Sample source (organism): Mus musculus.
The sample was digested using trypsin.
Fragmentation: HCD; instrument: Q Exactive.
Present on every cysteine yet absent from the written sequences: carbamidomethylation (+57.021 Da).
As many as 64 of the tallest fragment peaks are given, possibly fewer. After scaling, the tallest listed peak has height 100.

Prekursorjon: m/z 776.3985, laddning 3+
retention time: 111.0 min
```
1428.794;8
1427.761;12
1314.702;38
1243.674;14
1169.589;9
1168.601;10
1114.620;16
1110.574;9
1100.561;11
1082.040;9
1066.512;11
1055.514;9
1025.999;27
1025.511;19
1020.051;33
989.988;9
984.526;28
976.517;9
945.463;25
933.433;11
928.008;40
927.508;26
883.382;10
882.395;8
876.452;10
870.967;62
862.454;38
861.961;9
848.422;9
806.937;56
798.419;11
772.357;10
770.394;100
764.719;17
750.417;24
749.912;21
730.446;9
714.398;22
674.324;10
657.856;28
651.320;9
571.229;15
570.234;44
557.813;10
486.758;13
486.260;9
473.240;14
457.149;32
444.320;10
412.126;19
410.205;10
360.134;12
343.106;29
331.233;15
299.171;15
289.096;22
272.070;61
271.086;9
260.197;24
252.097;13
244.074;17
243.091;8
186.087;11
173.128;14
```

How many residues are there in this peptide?
21 residues in total.

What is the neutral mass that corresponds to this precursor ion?
Subtract 1.00728 from the m/z and multiply the result by 3: 2326.174 Da.

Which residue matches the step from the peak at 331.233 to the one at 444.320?
The peaks are 113.087 apart, matching leucine or isoleucine (L/I) with residue mass 113.084.

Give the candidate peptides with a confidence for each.
QCANLQNAIAEAEQRGELALK
Estimated probability: 0.99
Not ruled out: none

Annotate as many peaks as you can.
186.087 (internal-AN), 260.197 (y2), 271.086 (b2-H2O), 272.070 (b2-NH3), 289.096 (b2), 299.171 (internal-ANL), 331.233 (y3), 343.106 (b3-NH3), 360.134 (b3), 444.320 (y4), 457.149 (b4-NH3), 557.813 (y10 2+), 570.234 (b5-NH3), 657.856 (y12 2+), 714.398 (y13 2+), 749.912 (y14 2+), 750.417 (y14 2+ isotope), 770.394 (parent-H2O 3+), 798.419 (y15-NH3 2+), 806.937 (y15 2+), 861.961 (y16-H2O 2+), 862.454 (y16-NH3 2+), 870.967 (y16 2+), 882.395 (b8-H2O), 883.382 (b8-NH3), 927.508 (y17 2+), 928.008 (y17 2+ isotope), 933.433 (b17-H2O 2+), 984.526 (y18 2+), 1020.051 (y19 2+), 1066.512 (b10-H2O), 1082.040 (b20-H2O 2+), 1114.620 (y10), 1243.674 (y11), 1314.702 (y12)

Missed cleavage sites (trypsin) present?
The missed-cleavage count is 1, with no cut after R15.